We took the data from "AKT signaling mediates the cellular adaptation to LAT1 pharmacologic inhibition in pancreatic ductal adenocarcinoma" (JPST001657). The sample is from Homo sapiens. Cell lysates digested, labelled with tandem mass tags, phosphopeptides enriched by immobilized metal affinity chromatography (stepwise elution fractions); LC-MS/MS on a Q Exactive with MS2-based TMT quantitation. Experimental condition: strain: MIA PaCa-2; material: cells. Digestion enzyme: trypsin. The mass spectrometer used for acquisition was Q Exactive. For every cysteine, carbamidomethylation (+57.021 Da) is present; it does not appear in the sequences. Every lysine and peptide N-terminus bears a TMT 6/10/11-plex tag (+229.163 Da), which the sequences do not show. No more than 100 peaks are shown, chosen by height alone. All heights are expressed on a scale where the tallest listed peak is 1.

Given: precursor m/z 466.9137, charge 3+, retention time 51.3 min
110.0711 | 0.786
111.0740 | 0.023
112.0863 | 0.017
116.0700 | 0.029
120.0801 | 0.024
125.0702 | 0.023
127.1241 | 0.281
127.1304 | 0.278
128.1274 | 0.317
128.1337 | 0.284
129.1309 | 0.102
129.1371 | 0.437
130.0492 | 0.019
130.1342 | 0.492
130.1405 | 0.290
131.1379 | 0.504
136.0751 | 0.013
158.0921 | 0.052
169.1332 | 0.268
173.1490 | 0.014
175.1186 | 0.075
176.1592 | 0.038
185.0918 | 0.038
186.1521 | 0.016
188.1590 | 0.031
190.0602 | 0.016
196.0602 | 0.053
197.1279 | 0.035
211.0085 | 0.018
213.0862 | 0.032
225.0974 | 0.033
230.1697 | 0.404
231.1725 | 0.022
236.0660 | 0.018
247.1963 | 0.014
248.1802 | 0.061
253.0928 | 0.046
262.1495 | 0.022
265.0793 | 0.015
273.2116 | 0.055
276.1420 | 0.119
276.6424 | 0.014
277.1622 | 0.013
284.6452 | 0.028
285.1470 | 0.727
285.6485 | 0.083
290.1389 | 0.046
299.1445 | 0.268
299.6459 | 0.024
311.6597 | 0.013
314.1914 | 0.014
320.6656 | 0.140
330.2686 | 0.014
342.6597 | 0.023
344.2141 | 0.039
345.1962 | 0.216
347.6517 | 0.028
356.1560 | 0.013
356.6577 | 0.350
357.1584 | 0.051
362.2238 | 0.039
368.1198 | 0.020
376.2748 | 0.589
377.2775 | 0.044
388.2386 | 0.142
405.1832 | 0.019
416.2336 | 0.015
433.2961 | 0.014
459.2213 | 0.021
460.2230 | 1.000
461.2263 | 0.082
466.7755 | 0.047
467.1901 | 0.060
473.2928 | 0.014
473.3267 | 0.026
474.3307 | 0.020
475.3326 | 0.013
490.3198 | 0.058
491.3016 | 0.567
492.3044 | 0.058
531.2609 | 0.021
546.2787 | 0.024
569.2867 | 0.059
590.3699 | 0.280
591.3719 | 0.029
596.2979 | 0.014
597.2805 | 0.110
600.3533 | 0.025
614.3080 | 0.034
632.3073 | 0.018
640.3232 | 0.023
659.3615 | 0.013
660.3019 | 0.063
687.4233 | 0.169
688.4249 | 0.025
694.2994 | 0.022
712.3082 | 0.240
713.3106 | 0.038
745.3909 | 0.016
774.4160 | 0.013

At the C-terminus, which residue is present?
Lysine [K].

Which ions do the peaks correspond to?
mz,ion
376.2748,y1 +K
491.3016,y2 +D
590.3699,y3 +V
687.4233,y4 +P
344.2141,y4^2
345.1962,b1 +D
460.2230,b2 +D
597.2805,b3 +H
299.1445,b3^2
712.3082,b4 +D
356.6577,b4^2
405.1832,b5^2 +P
473.2928,y2-H2O
290.1389,b3-H2O^2
694.2994,b4-H2O
347.6517,b4-H2O^2
569.2867,a3
169.1332,internal-PV-CO
185.0918,internal-DP-CO
197.1279,internal-PV
213.0862,internal-DP
225.0974,internal-DH-CO
253.0928,internal-DH
368.1198,internal-DHD
110.0711,imm(H)
230.1697,tag ion
127.1241,reporter
127.1304,reporter
128.1274,reporter
128.1337,reporter
129.1309,reporter
129.1371,reporter
130.1342,reporter
130.1405,reporter
131.1379,reporter
111.0740,imm(H) 13C
231.1725,tag ion 13C
299.6459,b3^2 13C
357.1584,b4^2 13C
377.2775,y1 13C
461.2263,b2 13C
492.3044,y2 13C
591.3719,y3 13C
688.4249,y4 13C
713.3106,b4 13C

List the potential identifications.
DDHDPVDK (99%)

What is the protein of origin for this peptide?
Heterogeneous nuclear ribonucleoproteins A2/B1 (HNRNPA2B1, P22626), residues 161 to 168.